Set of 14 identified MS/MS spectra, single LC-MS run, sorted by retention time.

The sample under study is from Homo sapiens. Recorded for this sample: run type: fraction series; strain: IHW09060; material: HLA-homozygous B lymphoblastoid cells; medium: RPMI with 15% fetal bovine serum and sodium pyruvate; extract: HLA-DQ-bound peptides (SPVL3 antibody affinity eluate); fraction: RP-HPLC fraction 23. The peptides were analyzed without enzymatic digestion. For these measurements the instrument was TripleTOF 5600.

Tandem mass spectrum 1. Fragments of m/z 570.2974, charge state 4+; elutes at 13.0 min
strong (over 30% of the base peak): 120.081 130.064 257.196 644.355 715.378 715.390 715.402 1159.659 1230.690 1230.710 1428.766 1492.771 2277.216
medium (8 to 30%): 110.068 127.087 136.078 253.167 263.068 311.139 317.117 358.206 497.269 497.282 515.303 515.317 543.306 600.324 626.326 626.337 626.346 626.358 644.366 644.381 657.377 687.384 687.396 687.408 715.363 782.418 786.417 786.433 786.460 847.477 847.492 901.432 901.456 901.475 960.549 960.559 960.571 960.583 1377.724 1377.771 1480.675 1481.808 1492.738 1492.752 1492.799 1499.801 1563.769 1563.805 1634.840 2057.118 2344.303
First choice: LRSWTAADM(+15.99)AAQITKRKWE (99%)
Share of listed intensity explained: 35%
Peak identities:
- 127.09: b2-NH3 2+
- 253.17: b2-NH3
- 358.21: b6 2+
- 515.32: a4
- 543.31: b4
- 600.32: y4-H2O
- 626.34: b5-H2O
- 644.36: b5
- 687.40: a6
- 715.39: b6
- 782.42: y13 2+
- 786.43: b7
- 847.48: y6
- 901.46: b8
- 960.56: y7
- 1159.66: y9
- 1230.69: y10
- 1377.72: y11
- 1428.77: y12-CH4SO
- 1492.75: y12
- 1499.80: y13-CH4SO
- 1563.81: y13
- 1634.84: y14

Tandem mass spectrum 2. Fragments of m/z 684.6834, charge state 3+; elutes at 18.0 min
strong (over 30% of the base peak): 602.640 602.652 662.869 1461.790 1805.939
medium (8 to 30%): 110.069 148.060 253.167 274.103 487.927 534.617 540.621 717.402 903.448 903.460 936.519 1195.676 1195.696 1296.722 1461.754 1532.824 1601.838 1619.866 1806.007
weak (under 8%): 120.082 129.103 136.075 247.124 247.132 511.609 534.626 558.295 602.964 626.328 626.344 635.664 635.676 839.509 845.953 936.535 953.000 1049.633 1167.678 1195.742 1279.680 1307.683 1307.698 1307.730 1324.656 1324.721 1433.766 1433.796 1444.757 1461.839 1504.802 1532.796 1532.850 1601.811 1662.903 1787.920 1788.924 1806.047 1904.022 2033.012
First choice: IRNWIRNIEEHASADVE (99%)
Share of listed intensity explained: 50%
Protein's organism: Homo sapiens
Peak identities:
- 110.07: immonium H
- 148.06: y1
- 247.13: y2
- 253.17: b2-NH3
- 274.10: SAD internal
- 662.87: b10 2+
- 839.51: b6
- 845.95: b14 2+
- 903.46: b15 2+
- 936.52: b7-NH3
- 953.00: b16 2+
- 1049.63: b8-NH3
- 1167.68: a9
- 1195.68: b9
- 1296.72: a10
- 1307.68: b10-NH3
- 1324.72: b10
- 1433.80: a11
- 1444.76: b11-NH3
- 1461.75: b11
- 1532.80: b12
- 1601.84: b13-H2O
- 1619.87: b13
- 1787.92: b15-H2O
- 1788.92: b15-NH3
- 1805.94: b15

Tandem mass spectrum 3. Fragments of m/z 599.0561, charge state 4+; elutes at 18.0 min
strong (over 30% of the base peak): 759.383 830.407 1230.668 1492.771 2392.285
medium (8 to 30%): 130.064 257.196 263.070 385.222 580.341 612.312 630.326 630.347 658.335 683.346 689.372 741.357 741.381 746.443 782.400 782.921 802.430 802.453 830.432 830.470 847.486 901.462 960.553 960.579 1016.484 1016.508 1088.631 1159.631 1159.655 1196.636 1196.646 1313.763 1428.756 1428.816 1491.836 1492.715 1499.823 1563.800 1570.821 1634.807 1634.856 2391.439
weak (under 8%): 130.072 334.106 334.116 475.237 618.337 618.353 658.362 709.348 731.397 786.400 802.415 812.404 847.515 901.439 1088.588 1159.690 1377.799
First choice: DLRSWTAADM(+15.99)AAQITKRKWE (99%)
Share of listed intensity explained: 47%
Peak identities:
- 263.07: DM(+15.99) internal
- 334.11: ADM(+15.99) internal
- 385.22: b3
- 580.34: y9 2+
- 618.34: y4
- 630.35: a5
- 658.34: b5
- 689.37: y11 2+
- 731.40: a6
- 741.36: b6-H2O
- 746.44: y5
- 759.38: b6
- 782.40: y13 2+
- 802.43: a7
- 812.40: b7-H2O
- 830.41: b7
- 830.47: y6-NH3
- 847.49: y6
- 901.46: b8
- 960.55: y7
- 1016.48: b9
- 1088.63: y8
- 1159.66: y9
- 1428.76: y12-CH4SO
- 1492.77: y12
- 1499.82: y13-CH4SO
- 1563.80: y13
- 1634.86: y14

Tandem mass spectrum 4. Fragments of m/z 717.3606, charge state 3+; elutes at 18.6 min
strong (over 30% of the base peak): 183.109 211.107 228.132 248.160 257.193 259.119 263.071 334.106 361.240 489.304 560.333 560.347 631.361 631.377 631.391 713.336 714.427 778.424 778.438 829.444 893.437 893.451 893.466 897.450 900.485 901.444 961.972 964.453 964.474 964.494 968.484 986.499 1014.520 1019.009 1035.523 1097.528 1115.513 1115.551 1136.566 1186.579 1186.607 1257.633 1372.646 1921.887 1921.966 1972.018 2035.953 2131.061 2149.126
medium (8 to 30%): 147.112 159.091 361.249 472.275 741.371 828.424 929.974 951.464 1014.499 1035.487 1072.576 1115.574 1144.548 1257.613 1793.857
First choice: LNEDLRSWTAADM(+15.99)AAQITK (99%)
Share of listed intensity explained: 55%
Peak identities:
- 147.11: y1
- 159.09: immonium W
- 211.11: b2-NH3
- 228.13: b2
- 248.16: y2
- 263.07: DM(+15.99) internal
- 334.11: ADM(+15.99) internal
- 361.25: y3
- 472.28: y4-NH3
- 489.30: y4
- 560.35: y5
- 631.38: y6
- 741.37: b6
- 778.42: y7
- 828.42: b7
- 829.44: y8-CH4SO
- 893.44: y8
- 897.45: y16 2+
- 900.49: y9-CH4SO
- 929.97: y17-CH4SO 2+
- 961.97: y17 2+
- 964.47: y9
- 986.50: a8
- 1014.50: b8
- 1019.01: y18 2+
- 1035.52: y10
- 1072.58: y11-CH4SO
- 1097.53: b9-H2O
- 1115.55: b9
- 1136.57: y11
- 1186.58: b10
- 1257.61: b11
- 1372.65: b12
- 1793.86: y16

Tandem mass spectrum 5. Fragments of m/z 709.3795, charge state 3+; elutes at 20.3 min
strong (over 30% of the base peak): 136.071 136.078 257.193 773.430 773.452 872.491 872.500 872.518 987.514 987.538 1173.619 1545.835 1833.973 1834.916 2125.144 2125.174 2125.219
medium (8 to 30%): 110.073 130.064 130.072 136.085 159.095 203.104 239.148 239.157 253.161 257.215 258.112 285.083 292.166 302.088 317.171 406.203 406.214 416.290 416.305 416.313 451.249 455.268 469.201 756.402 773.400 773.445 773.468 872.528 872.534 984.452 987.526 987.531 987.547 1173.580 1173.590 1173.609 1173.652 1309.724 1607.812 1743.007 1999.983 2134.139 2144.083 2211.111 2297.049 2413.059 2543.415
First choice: YKNISFTVWDVGGQDKIR (90%)
Share of listed intensity explained: 18%
Peak identities:
- 136.08: immonium Y
- 292.17: b2
- 406.20: b3
- 416.31: y3
- 756.40: y7-NH3
- 773.43: y7
- 872.49: y8
- 987.53: y9
- 1173.61: y10
- 1607.81: y14
- 1834.92: y16

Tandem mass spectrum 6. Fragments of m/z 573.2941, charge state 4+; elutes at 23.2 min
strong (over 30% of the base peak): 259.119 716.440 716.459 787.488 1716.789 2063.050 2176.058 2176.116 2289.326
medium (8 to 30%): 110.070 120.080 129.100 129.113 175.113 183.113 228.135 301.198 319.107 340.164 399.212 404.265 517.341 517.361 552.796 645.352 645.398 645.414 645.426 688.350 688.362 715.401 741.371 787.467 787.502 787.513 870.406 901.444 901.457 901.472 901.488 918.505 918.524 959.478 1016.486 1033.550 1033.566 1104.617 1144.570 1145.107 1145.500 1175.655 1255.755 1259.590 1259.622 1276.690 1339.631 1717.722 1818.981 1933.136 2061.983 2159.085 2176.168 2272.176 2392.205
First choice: LNEDLRSWTAADMAAQITKR (99%)
Share of listed intensity explained: 38%
Peak identities:
- 129.11: immonium R
- 175.11: y1
- 228.14: b2
- 404.27: y3
- 517.34: y4
- 552.80: y10 2+
- 645.35: y17 3+
- 645.40: y5
- 688.35: y18 3+
- 716.44: y6
- 741.37: b6
- 787.49: y7
- 901.47: y16-NH3 2+
- 901.49: y8-NH3
- 918.52: y8
- 1016.49: y9-NH3
- 1033.55: y9
- 1104.62: y10
- 1175.66: y11
- 1259.62: y12-NH3
- 1276.69: y12
- 1818.98: y16
- 2063.05: y18
- 2159.09: y19-H2O

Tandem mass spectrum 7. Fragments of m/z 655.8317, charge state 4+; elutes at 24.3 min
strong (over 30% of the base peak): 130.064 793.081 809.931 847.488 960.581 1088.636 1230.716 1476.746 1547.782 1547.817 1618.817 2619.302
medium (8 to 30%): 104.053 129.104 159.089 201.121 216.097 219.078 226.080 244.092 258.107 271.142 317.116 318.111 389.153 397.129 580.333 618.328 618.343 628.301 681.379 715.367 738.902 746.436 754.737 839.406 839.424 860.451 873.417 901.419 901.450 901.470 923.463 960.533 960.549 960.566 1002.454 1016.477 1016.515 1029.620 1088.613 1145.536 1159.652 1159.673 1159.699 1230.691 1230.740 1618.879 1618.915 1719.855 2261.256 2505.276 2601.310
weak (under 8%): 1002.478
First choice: NEDLRSWTAADMAAQITKRKWE (99%)
Share of listed intensity explained: 53%
Peak identities:
- 104.05: immonium M
- 159.09: immonium W
- 216.10: a2
- 226.08: b2-H2O
- 244.09: b2
- 258.11: AAD internal
- 271.14: AAQ internal
- 318.11: ADM internal
- 389.15: AADM internal
- 580.33: y9 2+
- 618.34: y4
- 628.30: b5
- 681.38: y11 2+
- 738.90: y12 2+
- 746.44: y5
- 754.74: y19 3+
- 793.08: y20 3+
- 809.93: y14 2+
- 847.49: y6
- 860.45: y15 2+
- 873.42: a7
- 901.42: b7
- 960.57: y7
- 1002.45: b8
- 1088.61: y8
- 1159.65: y9
- 1230.69: y10
- 1476.75: y12
- 1547.82: y13
- 1618.82: y14
- 1719.86: y15

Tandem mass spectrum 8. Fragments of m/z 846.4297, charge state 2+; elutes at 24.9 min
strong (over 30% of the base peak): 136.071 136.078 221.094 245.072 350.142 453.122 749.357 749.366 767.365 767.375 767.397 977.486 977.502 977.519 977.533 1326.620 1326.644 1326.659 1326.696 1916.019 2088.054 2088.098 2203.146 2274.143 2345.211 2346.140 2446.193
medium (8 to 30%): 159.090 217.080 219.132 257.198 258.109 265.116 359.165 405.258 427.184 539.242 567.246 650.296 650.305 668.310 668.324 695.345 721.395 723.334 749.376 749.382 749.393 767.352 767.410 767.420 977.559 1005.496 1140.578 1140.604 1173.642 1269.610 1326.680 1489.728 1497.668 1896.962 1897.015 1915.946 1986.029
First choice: GDGVTHTVPIYEGYAL (99%)
Share of listed intensity explained: 24%
Peak identities:
- 136.08: immonium Y
- 350.14: YEG internal
- 567.25: b6
- 650.30: b7-H2O
- 668.31: b7
- 723.33: PIYEGY internal
- 749.36: b8-H2O
- 767.37: b8
- 977.50: b10
- 1140.58: b11
- 1269.61: b12
- 1326.64: b13
- 1489.73: b14

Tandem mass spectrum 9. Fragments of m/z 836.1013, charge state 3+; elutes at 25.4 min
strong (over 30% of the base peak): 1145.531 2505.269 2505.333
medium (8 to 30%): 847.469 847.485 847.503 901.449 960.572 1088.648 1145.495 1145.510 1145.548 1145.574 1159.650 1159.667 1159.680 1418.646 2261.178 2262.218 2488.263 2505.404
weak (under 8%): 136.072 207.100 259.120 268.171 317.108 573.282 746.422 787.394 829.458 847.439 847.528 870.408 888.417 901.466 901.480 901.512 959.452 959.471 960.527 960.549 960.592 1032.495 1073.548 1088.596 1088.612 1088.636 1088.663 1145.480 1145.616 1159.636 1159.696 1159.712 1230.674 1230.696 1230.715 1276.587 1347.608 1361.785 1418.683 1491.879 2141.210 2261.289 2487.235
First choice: EDLRSWTAADMAAQITKRKWE (99%)
Share of listed intensity explained: 25%
Peak identities:
- 573.28: b10 2+
- 746.42: y5
- 787.39: b6
- 829.46: y6-H2O
- 847.49: y6
- 870.41: b7-H2O
- 888.42: b7
- 959.45: b8
- 960.57: y7
- 1088.61: y8
- 1145.53: b10
- 1159.65: y9
- 1230.70: y10
- 1276.59: b11
- 1347.61: b12
- 1361.79: y11
- 1418.65: b13
- 2262.22: y19

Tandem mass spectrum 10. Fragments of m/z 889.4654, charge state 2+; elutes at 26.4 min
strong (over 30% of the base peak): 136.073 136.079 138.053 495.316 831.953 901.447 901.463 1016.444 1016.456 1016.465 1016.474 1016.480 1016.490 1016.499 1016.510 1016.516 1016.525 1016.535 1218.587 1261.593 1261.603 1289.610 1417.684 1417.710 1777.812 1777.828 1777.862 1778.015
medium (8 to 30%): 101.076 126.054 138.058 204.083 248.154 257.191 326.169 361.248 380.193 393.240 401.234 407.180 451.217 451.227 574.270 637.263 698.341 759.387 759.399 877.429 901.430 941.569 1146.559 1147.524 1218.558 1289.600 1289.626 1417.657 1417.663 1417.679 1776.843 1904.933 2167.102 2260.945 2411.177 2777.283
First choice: DLRSWTAADMAAQITK (99%)
Share of listed intensity explained: 20%
Peak identities:
- 248.15: y2
- 361.25: y3
- 451.23: b8 2+
- 574.27: b10 2+
- 759.39: b6
- 831.95: y15 2+
- 877.43: y8
- 901.45: b8
- 1016.48: b9
- 1147.52: b10
- 1218.56: b11
- 1261.60: a12
- 1289.60: b12
- 1289.63: y12-NH3
- 1417.66: b13

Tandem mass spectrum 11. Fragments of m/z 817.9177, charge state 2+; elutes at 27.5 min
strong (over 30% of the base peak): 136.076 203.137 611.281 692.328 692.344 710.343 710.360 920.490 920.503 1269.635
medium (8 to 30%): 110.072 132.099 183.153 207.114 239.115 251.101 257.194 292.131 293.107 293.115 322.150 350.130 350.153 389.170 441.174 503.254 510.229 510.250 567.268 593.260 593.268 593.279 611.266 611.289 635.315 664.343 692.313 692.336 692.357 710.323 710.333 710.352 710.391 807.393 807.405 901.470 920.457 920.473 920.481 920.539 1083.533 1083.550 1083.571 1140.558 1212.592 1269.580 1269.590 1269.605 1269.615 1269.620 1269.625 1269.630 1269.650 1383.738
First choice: DGVTHTVPIYEGYAL (99%)
Share of listed intensity explained: 34%
Peak identities:
- 110.07: immonium H
- 132.10: y1
- 136.08: immonium Y
- 203.14: y2
- 292.13: GYA internal
- 350.13: YEG internal
- 503.25: PIYE internal
- 510.23: b5
- 593.27: b6-H2O
- 611.28: b6
- 635.32: b12 2+
- 692.34: b7-H2O
- 710.34: b7
- 807.41: b8
- 920.48: b9
- 1083.55: b10
- 1212.59: b11
- 1269.62: b12

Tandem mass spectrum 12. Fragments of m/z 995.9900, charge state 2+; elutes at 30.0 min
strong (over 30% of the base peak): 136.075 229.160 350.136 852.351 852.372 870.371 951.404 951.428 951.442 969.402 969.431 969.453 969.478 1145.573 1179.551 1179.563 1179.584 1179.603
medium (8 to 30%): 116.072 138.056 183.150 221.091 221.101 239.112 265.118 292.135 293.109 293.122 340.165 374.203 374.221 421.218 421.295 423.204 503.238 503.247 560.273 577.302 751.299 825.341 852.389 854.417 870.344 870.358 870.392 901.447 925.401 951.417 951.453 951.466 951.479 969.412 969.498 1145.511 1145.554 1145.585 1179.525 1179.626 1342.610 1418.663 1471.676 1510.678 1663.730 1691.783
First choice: DSGDGVTHTVPIYEGYALP (90%)
Share of listed intensity explained: 35%
Peak identities:
- 116.07: y1
- 136.08: immonium Y
- 229.16: y2
- 292.14: GYA internal
- 340.17: THT internal
- 350.14: YEG internal
- 374.20: PIY internal
- 503.25: PIYE internal
- 560.27: PIYEG internal
- 751.30: b8-H2O
- 852.35: b9-H2O
- 870.36: b9
- 951.42: b10-H2O
- 969.43: b10
- 1179.56: b12
- 1342.61: b13
- 1471.68: b14
- 1510.68: b15-H2O
- 1691.78: b16

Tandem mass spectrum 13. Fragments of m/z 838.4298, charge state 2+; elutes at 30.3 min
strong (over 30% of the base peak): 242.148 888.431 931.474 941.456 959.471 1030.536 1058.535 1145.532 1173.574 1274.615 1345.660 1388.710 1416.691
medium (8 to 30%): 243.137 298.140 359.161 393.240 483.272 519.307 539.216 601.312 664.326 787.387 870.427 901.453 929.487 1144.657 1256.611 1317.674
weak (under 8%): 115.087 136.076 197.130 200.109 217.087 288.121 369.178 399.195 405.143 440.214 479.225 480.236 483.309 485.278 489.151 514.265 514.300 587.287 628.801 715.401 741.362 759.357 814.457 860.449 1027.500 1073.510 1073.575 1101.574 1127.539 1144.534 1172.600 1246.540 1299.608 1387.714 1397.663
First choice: EDLRSWTAVDTAAQI (99%)
Share of listed intensity explained: 78%
Protein's organism: Homo sapiens
Peak identities:
- 200.11: AQ internal
- 217.09: a2
- 242.15: y2-H2O
- 243.14: y2-NH3
- 288.12: DTA internal
- 359.16: DTAA internal
- 480.24: b8 2+
- 485.28: y5-H2O
- 514.27: b4
- 587.29: b10 2+
- 601.31: b5
- 628.80: b11-H2O 2+
- 664.33: b12-H2O 2+
- 787.39: b6
- 870.43: b7-H2O
- 888.43: b7
- 931.47: a8
- 941.46: b8-H2O
- 959.47: b8
- 1030.54: a9
- 1058.54: b9
- 1145.53: y11-NH3
- 1173.57: b10
- 1256.61: b11-H2O
- 1274.62: b11
- 1317.67: a12
- 1345.66: b12
- 1388.71: a13
- 1416.69: b13

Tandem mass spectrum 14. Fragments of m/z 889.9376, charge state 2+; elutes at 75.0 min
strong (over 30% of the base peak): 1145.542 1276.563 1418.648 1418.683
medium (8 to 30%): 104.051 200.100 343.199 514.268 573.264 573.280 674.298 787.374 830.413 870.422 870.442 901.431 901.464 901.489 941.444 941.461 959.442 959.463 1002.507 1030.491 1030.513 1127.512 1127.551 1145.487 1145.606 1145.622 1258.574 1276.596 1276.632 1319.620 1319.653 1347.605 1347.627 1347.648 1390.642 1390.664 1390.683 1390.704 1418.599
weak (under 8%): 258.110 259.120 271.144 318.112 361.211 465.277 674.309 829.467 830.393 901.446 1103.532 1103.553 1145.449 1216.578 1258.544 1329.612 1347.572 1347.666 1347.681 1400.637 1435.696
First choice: EDLRSWTAADMAAQIT (99%)
Share of listed intensity explained: 51%
Peak identities:
- 104.05: immonium M
- 200.10: AQ internal
- 258.11: AAD internal
- 271.14: AAQ internal
- 318.11: ADM internal
- 343.20: y3-H2O
- 361.21: y3
- 514.27: b4
- 573.26: b10 2+
- 674.31: b12 2+
- 787.37: b6
- 830.39: b15 2+
- 870.42: b7-H2O
- 941.44: b8-H2O
- 959.46: b8
- 1002.51: a9
- 1030.49: b9
- 1127.51: b10-H2O
- 1145.54: b10
- 1258.54: b11-H2O
- 1276.56: b11
- 1319.62: a12
- 1329.61: b12-H2O
- 1347.61: b12
- 1390.64: a13
- 1400.64: b13-H2O
- 1418.65: b13